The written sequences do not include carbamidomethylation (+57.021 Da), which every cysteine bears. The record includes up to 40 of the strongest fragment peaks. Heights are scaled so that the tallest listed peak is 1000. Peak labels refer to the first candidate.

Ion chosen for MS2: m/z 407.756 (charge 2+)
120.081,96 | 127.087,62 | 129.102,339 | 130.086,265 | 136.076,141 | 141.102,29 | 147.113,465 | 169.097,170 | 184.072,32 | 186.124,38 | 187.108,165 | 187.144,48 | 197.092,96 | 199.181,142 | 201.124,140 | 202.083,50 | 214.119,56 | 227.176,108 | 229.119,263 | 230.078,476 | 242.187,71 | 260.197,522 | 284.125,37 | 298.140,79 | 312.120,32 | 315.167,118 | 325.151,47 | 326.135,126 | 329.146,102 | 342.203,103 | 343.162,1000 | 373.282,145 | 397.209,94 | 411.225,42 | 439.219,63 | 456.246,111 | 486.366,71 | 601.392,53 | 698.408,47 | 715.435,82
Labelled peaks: 147.113 y1 +K, 260.197 y2 +L, 373.282 y3 +I, 486.366 y4 +L, 601.392 y5 +D, 715.435 y6 +N, 214.119 b2 +VN, 329.146 b3 +D, 129.102 y1-H2O, 130.086 y1-NH3, 242.187 y2-H2O, 698.408 y6-NH3, 197.092 b2-NH3, 312.120 b3-NH3, 186.124 a2, 342.203 int(DLI), 343.162 int(NDL), 456.246 int(NDLI)
Ranking:
1. VNDLILK [firm]
Modified residues: none; Backbone bonds with an ion: 6 of 6; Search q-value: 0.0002; Protein: UPF0735 ACT domain-containing protein FN1487 (FN1487, Q8RDM5); Protein's organism: Fusobacterium nucleatum; Residues whose order the peaks leave open: none

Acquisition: The sample material stems from Fusobacterium nucleatum subsp. nucleatum ATCC 23726. Conditions of this sample: strain: ATCC 23726; material: cells; genome: NZ_CP028109.1. The peptides come from proteins digested with trypsin. Run on Orbitrap Fusion, fragmented with HCD.